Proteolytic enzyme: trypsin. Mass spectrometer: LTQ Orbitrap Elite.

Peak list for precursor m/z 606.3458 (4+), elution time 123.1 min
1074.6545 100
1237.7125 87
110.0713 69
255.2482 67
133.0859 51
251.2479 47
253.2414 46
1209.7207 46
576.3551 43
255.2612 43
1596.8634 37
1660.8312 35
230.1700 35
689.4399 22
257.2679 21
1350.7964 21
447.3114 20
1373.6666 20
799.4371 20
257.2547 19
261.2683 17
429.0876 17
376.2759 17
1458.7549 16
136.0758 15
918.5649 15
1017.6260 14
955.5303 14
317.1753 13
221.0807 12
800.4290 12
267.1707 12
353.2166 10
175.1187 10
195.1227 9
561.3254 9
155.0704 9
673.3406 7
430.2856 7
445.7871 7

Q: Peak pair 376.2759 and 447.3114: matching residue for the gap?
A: The residue mass of alanine (A) is 71.0371, which matches the gap of 71.0355.

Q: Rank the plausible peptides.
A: [TMT6plex]-K[TMT6plex]TETVGYIMDHIEAK[TMT6plex]
Probability correct: 99%

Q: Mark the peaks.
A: 110.0713 -> imm H | 136.0758 -> imm Y | 230.1700 -> intact tag | 376.2759 -> y1 | 430.2856 -> y2-NH3 | 447.3114 -> y2 | 576.3551 -> y3 | 689.4399 -> y4 | 918.5649 -> b4 | 1017.6260 -> b5 | 1074.6545 -> b6 | 1209.7207 -> a7 | 1237.7125 -> b7 | 1350.7964 -> b8 | 1596.8634 -> b10

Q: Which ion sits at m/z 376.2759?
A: Peak m/z 376.2759 -> y1: the last residue (K), charge 1+.

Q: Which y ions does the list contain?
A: y1, y2, y3 and y4.